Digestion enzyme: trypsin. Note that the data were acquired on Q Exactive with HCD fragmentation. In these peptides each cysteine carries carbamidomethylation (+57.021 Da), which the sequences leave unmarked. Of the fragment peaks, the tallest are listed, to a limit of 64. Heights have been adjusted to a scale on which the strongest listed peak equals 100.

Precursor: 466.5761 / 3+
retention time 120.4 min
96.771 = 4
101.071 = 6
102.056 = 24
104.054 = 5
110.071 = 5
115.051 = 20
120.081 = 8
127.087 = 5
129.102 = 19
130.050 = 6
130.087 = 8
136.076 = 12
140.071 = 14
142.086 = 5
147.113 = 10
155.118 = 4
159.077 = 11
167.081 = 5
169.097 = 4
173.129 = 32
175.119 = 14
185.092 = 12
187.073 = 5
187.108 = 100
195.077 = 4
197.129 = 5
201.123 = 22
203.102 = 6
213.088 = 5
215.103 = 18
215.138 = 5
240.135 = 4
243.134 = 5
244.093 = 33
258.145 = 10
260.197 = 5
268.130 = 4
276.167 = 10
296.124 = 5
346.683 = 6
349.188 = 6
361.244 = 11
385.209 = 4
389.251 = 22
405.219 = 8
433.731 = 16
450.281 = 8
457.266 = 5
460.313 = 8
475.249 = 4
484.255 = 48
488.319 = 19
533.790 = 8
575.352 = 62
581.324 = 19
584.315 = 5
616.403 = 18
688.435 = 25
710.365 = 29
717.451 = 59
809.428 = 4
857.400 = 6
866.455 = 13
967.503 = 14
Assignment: ETTVTGVEMFRK (confidence 0.99)
Molecular formula: C60H100N16O20S
Monoisotopic mass: 1396.7021 Da
Precursor neutral mass: 1396.706 Da
Order not shown by the fragments: E1-T2, F10-R11
Fragment matches: 147.113 y1, 450.281 y3, 581.324 y4, 710.365 y5, 809.428 y6, 405.219 y6++, 866.455 y7, 433.731 y7++, 967.503 y8, 484.255 y8++, 533.790 y9++, 584.315 y10++, 129.102 y1-H2O, 130.087 y1-NH3, 346.683 y5-H2O++, 475.249 y8-H2O++, 213.088 b2-H2O, 102.056 a1, 203.102 a2, 240.135 int VTG-H2O, 258.145 int VTG, 104.054 imm. M, 120.081 imm. F